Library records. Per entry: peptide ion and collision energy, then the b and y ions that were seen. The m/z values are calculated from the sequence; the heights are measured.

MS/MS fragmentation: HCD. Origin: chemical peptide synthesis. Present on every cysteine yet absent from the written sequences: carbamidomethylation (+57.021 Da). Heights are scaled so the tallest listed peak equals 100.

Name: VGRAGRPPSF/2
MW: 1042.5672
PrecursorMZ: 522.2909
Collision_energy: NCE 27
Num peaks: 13
157.097 8 b2+
166.086 15 y1+
299.183 7 b6++
313.198 36 b3+
350.171 10 y3+
384.235 5 b4+
439.751 21 b9++
444.246 9 y8++
447.224 100 y4+
472.757 7 y9++
597.358 34 b6+
660.346 25 y6+
731.383 68 y7+

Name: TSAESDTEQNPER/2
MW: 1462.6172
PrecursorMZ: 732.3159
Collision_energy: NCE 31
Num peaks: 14
175.119 14 y1+
189.087 21 b2+
260.124 16 b3+
389.167 13 b4+
401.214 54 y3+
515.257 27 y4+
591.226 6 b6+
643.316 30 y5+
772.358 34 y6+
873.406 41 y7+
988.433 36 y8+
1075.465 100 y9+
1204.508 41 y10+
1275.545 28 y11+

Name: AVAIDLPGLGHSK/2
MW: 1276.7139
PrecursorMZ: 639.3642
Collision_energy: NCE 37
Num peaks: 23
147.113 5 y1+
171.113 84 b2+
234.145 8 y2+
242.150 60 b3+
348.195 7 y7++
355.234 3 b4+
371.204 21 y3+
404.737 1 y8++
428.225 23 y4+
462.251 23 y9++
470.261 7 b5+
518.793 1 y10++
541.309 6 y5+
554.311 3 y11++
566.311 1 b12++
583.345 1 b6+
598.331 14 y6+
695.383 100 y7+
737.419 1 b8+
808.468 20 y8+
923.495 22 y9+
1036.579 7 y10+
1107.616 8 y11+

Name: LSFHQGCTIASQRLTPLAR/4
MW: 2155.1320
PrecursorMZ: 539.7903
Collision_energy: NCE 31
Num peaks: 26
175.119 8 y1+
201.123 7 b2+
228.650 1 y4++
243.129 1 b4++
335.669 1 b6++
415.684 1 b7++
456.293 6 y4+
466.208 1 b8++
477.796 2 y8++
485.251 1 b4+
521.312 22 y9++
556.830 100 y10++
557.341 60 y5+
603.656 21 y16+++
613.372 28 y11++
652.679 9 y17+++
663.896 20 y12++
670.331 4 b6+
670.425 2 y6+
681.690 22 y18+++
743.912 5 y13++
772.422 24 y14++
830.361 4 b7+
836.452 24 y15++
904.981 2 y16++
931.409 7 b8+

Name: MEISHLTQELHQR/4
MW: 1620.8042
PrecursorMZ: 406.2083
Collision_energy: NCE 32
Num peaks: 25
175.119 31 y1+
220.622 40 y3++
261.090 11 b2+
277.164 19 y4++
303.178 53 y2+
341.685 2 y5++
342.189 1 y8+++
387.876 25 y9+++
405.714 6 y6++
416.886 19 y10+++
440.236 100 y3+
454.581 3 y11+++
456.238 26 y7++
497.595 1 y12+++
512.780 15 y8++
553.320 43 y4+
581.310 14 y9++
624.826 14 y10++
660.324 1 b11++
681.368 4 y11++
682.363 37 y5+
711.349 1 b6+
810.422 20 y6+
911.469 29 y7+
1024.553 17 y8+

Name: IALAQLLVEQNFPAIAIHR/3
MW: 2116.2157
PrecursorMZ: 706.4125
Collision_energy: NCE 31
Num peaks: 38
175.119 8 y1+
185.128 41 b2+
298.213 21 b3+
305.195 1 y5++
312.178 11 y2+
340.714 1 y6++
369.250 7 b4+
389.240 25 y7++
425.262 9 y3+
462.774 3 y8++
496.299 21 y4+
497.308 16 b5+
583.825 4 y10++
609.383 9 y5+
610.392 18 b6+
648.346 7 y11++
680.420 9 y6+
697.881 11 y12++
723.476 7 b7+
754.423 13 y13++
777.473 100 y7+
810.965 11 y14++
822.545 5 b8+
874.994 7 y15++
910.513 10 y16++
924.541 11 y8+
951.587 3 b9+
967.055 7 y17++
1002.573 4 y18++
1038.584 10 y9+
1079.646 2 b10+
1166.643 6 y10+
1193.689 3 b11+
1295.686 9 y11+
1340.757 1 b12+
1394.754 5 y12+
1507.838 2 y13+
1508.847 2 b14+

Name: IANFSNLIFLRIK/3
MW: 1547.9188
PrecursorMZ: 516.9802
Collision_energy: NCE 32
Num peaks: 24
147.113 7 y1+
185.128 29 b2+
260.197 4 y2+
299.171 6 b3+
338.729 5 y5++
395.271 3 y6++
416.298 15 y3+
446.240 2 b4+
451.813 2 y7++
508.834 4 y8++
529.382 20 y4+
552.350 16 y9++
625.885 22 y10++
647.315 14 b6+
676.450 100 y5+
682.906 44 y11++
718.425 67 y12++
760.399 7 b7+
789.535 53 y6+
902.619 17 y7+
1016.661 17 y8+
1103.693 28 y9+
1250.762 4 y10+
1289.736 1 b11+

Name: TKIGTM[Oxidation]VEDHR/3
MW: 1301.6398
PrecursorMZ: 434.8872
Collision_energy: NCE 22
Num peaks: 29
156.593 2 y2++
175.119 2 y1+
214.106 2 y3++
230.150 22 b2+
278.627 2 y4++
312.178 12 y2+
324.673 5 b6++
328.162 2 y5++
343.234 7 b3+
374.207 1 b7++
400.255 1 b4+
401.679 4 y6++
427.205 10 y3+
438.728 2 b8++
452.203 4 y7++
480.714 30 y8++
496.242 3 b9++
501.303 1 b5+
537.256 100 y9++
556.247 15 y4+
564.771 1 b10++
601.303 5 y10++
648.339 6 b6+
655.316 11 y5+
747.407 2 b7+
802.351 1 y6+
876.450 1 b8+
960.420 1 y8+
991.477 1 b9+